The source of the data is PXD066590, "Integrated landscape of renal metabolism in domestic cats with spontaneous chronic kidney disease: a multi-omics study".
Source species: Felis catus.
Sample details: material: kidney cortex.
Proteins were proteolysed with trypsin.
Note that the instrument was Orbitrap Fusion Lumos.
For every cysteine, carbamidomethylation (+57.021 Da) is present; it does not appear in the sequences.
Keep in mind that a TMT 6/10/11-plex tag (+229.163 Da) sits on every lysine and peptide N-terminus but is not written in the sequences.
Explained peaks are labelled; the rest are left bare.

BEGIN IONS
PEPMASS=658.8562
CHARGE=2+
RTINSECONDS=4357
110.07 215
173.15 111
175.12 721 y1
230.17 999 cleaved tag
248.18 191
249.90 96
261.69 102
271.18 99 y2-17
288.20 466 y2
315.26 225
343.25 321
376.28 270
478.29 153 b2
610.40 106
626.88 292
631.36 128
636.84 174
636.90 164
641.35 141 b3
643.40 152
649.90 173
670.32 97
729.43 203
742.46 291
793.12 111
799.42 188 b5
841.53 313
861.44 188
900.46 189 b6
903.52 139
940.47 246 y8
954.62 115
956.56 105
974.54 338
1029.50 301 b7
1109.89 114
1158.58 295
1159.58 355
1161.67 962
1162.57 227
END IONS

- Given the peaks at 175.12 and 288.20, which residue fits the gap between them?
  Gap 113.08: leucine or isoleucine (L/I), residue mass 113.08.

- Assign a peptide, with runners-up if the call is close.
  #1 FTYTGTELR | 99%

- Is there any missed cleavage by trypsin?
  Missed cleavages: none.

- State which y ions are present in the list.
  y1, y2 and y8.

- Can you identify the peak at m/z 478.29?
  The annotation at m/z 478.29 is b2, which stands for the first 2 residues (FT), charge 1+.